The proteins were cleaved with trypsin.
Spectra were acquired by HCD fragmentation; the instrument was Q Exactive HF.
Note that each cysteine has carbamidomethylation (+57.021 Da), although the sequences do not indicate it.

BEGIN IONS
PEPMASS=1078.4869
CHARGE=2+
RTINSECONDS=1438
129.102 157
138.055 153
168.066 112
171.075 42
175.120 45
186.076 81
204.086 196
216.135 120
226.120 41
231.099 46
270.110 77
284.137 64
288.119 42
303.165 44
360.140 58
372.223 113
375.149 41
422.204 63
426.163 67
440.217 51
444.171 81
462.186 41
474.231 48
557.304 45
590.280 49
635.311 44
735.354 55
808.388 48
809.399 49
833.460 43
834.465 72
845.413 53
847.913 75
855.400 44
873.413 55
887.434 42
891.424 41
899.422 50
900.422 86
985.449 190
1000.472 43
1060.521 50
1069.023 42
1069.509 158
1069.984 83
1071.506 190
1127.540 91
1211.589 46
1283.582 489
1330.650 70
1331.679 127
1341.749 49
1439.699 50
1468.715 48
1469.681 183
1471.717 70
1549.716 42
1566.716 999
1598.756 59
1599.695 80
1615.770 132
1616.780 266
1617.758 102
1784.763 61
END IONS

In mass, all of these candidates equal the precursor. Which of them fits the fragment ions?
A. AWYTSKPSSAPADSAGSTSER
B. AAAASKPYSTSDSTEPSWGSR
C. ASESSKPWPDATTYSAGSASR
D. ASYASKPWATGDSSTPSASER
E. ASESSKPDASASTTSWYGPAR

Choice C, ASESSKPWPDATTYSAGSASR. Matching the b and y ions to the spectrum gives 1 for A, 1 for B, 15 for C, 2 for D and 10 for E.

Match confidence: 0.90
Annotation:
1566.716: y15
1283.582: y13
1071.506: y11
1469.681: y14
1069.509: prec-H2O(2+)
216.135: SK internal
1069.984: prec-NH3(2+)
444.171: b5-H2O
270.110: b3-H2O
847.913: y16(2+)
284.137: PW internal
873.413: b8
845.413: a8
899.422: y9
590.280: b6
175.120: y1
635.311: y7
303.165: SSK internal
855.400: b8-H2O
1000.472: y10
288.119: b3
891.424: y17(2+)
375.149: b4
462.186: b5